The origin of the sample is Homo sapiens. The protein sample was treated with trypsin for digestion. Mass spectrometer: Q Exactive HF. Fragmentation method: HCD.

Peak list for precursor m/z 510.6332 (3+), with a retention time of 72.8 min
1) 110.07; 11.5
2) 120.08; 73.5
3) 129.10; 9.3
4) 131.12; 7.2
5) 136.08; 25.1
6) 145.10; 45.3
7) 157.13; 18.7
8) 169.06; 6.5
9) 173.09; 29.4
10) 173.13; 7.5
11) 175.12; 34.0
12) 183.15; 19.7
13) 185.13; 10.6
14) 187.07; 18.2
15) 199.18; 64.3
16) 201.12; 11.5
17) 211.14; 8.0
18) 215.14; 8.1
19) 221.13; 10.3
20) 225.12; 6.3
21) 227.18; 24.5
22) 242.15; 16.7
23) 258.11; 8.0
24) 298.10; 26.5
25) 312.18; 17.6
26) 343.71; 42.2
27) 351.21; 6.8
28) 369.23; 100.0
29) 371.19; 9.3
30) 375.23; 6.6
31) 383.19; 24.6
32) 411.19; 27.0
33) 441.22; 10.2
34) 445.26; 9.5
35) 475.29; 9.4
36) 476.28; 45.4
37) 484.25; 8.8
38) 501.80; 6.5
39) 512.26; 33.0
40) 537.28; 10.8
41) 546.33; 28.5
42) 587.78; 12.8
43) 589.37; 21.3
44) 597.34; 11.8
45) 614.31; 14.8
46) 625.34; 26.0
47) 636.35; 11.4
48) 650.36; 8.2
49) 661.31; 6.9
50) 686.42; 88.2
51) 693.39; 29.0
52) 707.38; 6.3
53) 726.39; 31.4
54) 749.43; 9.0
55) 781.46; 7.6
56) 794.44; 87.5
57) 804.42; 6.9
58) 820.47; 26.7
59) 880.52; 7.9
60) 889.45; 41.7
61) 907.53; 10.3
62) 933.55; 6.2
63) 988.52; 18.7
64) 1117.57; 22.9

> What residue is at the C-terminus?
It is arginine (R).

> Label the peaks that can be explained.
  175.12 y1
  369.23 y3
  484.25 y4
  597.34 y5
  781.46 y7
  880.52 y8
  185.13 b2
  537.28 b5
  650.36 b6
  749.43 b7
  820.47 b8
  933.55 b9
  351.21 y3-H2O
  693.39 y6-NH3
  383.19 b4-NH3
  157.13 a2
  110.07 Imm-H

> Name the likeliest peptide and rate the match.
#1 LASQHLVAILDPPR	99%

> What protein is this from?
tRNA (uracil-5-)-methyltransferase homolog A (TRMT2A, Q8IZ69), residues 500 to 513.